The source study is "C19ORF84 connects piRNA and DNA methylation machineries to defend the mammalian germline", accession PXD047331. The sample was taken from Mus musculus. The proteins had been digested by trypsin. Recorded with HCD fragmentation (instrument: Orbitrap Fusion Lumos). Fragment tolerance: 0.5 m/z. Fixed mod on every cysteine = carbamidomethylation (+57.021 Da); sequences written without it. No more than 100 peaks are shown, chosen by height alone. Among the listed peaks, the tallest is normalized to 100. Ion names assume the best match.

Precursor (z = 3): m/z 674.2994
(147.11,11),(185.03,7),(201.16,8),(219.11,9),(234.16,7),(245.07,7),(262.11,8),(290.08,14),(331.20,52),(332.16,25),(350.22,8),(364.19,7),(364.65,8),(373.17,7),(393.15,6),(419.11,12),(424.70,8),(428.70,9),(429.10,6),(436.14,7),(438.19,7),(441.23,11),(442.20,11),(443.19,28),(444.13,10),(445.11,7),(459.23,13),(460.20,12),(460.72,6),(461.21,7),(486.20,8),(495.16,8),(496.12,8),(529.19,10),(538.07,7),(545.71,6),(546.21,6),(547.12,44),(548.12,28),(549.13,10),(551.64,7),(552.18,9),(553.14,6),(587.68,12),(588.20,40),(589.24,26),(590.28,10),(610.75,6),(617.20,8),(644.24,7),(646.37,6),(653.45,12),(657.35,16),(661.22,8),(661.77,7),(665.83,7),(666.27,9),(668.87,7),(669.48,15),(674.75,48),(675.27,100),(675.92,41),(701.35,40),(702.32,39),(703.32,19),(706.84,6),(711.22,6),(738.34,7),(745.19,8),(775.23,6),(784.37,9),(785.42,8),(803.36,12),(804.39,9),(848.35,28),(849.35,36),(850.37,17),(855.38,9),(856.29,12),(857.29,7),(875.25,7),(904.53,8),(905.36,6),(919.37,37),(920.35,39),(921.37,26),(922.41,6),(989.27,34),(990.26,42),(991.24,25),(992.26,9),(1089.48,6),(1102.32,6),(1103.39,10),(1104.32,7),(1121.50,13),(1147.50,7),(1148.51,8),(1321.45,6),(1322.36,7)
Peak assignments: 147.11 y1 +K, 234.16 y2 +S, 331.20 y3 +P, 459.23 y4 +Q, 588.20 y5 +E, 701.35 y6 +I, 848.35 y7 +M(ox), 424.70 y7^2+, 919.37 y8 +A, 1147.50 y10 +DI, 738.34 y13^2+ +PTE, 290.08 b2 +CE, 419.11 b3 +E, 547.12 b4 +Q, 644.24 b5 +P, 745.19 b6 +T, 989.27 b8 +ED, 495.16 b8^2+, 1102.32 b9 +I, 552.18 b9^2+, 587.68 b10^2+ +A, 661.22 b11^2+ +M(ox), 441.23 y4-H2O, 442.20 y4-NH3, 856.29 b7-H2O, 262.11 a2
Best candidate: CEEQPTEDIAM(ox)IEQPSK, probability 0.99
Mods: oxidation on M11
Chemical formula: C82H133N21O34S2
Monoisotopic mass: 2019.8765 Da
Precursor mass error: -0.1 ppm
Share of listed intensity explained: 31%
Observed mass: 2019.876 Da